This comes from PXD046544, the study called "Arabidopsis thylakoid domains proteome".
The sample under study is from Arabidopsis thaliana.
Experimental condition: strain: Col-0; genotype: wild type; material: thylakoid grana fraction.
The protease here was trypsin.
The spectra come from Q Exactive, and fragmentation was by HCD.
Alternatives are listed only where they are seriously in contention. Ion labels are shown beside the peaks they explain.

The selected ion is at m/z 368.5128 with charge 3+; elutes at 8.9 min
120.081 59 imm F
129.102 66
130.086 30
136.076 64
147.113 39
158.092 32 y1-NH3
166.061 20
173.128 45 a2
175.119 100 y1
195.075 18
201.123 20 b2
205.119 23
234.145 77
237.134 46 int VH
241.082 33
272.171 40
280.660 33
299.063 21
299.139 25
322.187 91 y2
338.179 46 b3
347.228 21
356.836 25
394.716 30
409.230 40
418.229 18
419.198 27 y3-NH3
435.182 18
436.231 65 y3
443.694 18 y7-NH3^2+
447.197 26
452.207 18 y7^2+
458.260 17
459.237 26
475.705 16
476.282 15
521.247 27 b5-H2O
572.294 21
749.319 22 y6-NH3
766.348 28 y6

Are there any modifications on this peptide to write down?
Nope.

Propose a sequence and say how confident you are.
TVHSNENFR
Confidence: almost certain, 99%